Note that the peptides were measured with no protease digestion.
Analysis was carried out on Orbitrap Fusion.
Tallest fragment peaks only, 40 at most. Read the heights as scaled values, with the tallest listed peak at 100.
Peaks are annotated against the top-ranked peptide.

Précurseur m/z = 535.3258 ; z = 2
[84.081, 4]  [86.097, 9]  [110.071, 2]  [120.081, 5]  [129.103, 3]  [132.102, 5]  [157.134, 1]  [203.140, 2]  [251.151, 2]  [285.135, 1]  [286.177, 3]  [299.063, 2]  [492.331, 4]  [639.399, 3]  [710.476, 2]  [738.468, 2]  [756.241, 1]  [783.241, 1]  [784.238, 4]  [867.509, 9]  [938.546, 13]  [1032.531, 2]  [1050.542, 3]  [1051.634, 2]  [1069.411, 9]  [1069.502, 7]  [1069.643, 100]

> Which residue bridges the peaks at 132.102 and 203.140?
The residue matching the gap of 71.038 is alanine (A), residue mass 71.037.

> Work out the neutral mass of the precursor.
Mass (neutral) 1068.637 Da, computed as (m/z − 1.00728) × 2.

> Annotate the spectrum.
132.102 y1; 203.140 y2; 492.331 b4; 639.399 b5; 738.468 b6; 867.509 b7; 938.546 b8; 710.476 a6; 1069.643 precursor; 84.081 K-NH3 immonium; 86.097 L/I immonium; 110.071 H immonium; 120.081 F immonium

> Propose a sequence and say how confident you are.
KLLHFVEAI
Confidence: high

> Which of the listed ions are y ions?
y1 and y2.

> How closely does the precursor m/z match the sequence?
The deviation from the calculated m/z of 535.3239 is +3.6 ppm.

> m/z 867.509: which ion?
The signal at m/z 867.509 is annotated b7: the first 7 residues (KLLHFVE), charge 1+.

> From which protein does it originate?
Syntaxin-binding protein 4 (STXBP4, Q6ZWJ1), residues 429 to 437.